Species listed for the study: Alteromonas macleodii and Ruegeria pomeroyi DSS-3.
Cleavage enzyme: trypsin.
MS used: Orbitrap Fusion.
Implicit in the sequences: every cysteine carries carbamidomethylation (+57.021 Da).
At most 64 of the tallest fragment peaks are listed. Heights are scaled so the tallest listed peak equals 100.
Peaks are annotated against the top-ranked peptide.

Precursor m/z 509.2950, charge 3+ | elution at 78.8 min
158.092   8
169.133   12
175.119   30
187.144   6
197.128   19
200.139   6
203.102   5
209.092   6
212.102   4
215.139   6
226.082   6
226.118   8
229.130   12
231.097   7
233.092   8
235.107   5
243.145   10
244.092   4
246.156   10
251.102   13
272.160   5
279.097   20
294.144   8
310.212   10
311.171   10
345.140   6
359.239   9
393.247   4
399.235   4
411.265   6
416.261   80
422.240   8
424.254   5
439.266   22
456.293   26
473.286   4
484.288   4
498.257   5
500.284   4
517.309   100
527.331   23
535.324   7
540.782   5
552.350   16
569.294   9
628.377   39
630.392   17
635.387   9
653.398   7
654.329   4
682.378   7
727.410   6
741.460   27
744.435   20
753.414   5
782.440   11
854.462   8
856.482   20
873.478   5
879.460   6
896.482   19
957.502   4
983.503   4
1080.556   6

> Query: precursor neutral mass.
1524.863 Da, obtained as 3 × (m/z − 1.00728).

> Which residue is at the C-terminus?
Arginine, i.e. R.

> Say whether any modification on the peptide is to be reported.
No, nothing to report.

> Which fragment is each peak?
- 175.119: y1
- 246.156: y2
- 359.239: y3
- 416.261: y4
- 517.309: y5
- 630.392: y6
- 744.435: y7
- 873.478: y8
- 243.145: b2
- 439.266: b4
- 552.350: b5
- 653.398: b6
- 782.440: b7
- 896.482: b8
- 158.092: y1-NH3
- 229.130: y2-NH3
- 399.235: y4-NH3
- 500.284: y5-NH3
- 727.410: y7-NH3
- 957.502: y9-NH3
- 226.118: b2-NH3
- 422.240: b4-NH3
- 535.324: b5-NH3
- 635.387: b6-H2O
- 879.460: b8-NH3
- 169.133: internal PV-CO
- 187.144: internal LT-CO
- 197.128: internal PV
- 203.102: internal TE-CO
- 212.102: internal NP
- 215.139: internal LT
- 226.082: internal EN-H2O
- 231.097: internal TE
- 244.092: internal EN
- 272.160: internal LTG
- 310.212: internal PVL
- 311.171: internal NPV
- 345.140: internal TEN
- 424.254: internal NPVL

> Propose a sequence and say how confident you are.
KNPVLTENLTGLAR (high, 99%)

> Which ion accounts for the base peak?
Ion: y5. m/z: 517.309. Corresponds to the last 5 residues (TGLAR), charge 1+.

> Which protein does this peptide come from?
Adenylosuccinate lyase (purB, Q5LR27, Ruegeria pomeroyi), residues 272 to 285.

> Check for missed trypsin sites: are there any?
1 left uncut: after K1.

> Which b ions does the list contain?
b2, b4, b5, b6, b7 and b8.